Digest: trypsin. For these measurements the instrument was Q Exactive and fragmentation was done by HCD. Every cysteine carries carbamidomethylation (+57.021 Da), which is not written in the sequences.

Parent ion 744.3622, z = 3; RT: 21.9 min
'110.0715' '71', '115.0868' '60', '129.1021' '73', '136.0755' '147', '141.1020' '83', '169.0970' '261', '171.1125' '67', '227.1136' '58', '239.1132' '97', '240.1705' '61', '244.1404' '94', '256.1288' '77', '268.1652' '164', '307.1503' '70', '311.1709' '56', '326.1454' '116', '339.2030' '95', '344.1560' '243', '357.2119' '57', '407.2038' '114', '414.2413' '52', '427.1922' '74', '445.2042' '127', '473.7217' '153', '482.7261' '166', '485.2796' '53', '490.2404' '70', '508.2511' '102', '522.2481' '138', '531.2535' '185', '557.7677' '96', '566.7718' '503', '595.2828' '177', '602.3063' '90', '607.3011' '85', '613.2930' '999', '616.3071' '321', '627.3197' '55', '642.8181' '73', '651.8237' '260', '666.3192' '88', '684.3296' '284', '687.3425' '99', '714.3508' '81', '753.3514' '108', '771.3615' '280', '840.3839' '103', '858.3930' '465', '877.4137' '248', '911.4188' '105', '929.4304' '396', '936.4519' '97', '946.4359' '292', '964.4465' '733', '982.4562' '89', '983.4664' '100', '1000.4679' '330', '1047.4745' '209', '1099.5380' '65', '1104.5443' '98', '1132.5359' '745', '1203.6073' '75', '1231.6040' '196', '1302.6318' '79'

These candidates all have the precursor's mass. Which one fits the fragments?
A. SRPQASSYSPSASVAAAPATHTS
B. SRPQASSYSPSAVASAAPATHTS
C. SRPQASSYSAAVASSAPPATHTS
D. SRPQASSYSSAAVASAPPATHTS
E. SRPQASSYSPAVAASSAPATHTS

E
Matching b and y ions: 12 for A, 12 for B, 10 for C, 10 for D and 24 for E.

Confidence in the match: high
Fragment matches: 344.1560 is y3, 445.2042 is y4, 613.2930 is y6, 307.1503 is y6++, 684.3296 is y7, 771.3615 is y8, 858.3930 is y9, 929.4304 is y10, 1000.4679 is y11, 1099.5380 is y12, 244.1404 is b2, 627.3197 is b6, 714.3508 is b7, 877.4137 is b8, 964.4465 is b9, 482.7261 is b9++, 531.2535 is b10++, 1132.5359 is b11, 566.7718 is b11++, 1231.6040 is b12, 616.3071 is b12++, 1302.6318 is b13, 651.8237 is b13++, 687.3425 is b14++, 326.1454 is y3-H2O, 427.1922 is y4-H2O, 595.2828 is y6-H2O, 666.3192 is y7-H2O, 753.3514 is y8-H2O, 840.3839 is y9-H2O, 911.4188 is y10-H2O, 982.4562 is y11-H2O, 227.1136 is b2-NH3, 946.4359 is b9-H2O, 473.7217 is b9-H2O++, 522.2481 is b10-H2O++, 557.7677 is b11-H2O++, 607.3011 is b12-H2O++, 642.8181 is b13-H2O++, 936.4519 is a9, 1104.5443 is a11, 1203.6073 is a12, 141.1020 is int. PA-CO, 169.0970 is int. PA, 171.1125 is int. AV, 239.1132 is int. TH, 256.1288 is int. SPA, 268.1652 is int. PAV, 339.2030 is int. PAVA, 407.2038 is int. PATH, 508.2511 is int. PATHT, 110.0715 is imm(H), 136.0755 is imm(Y), 983.4664 is y11-H2O isotope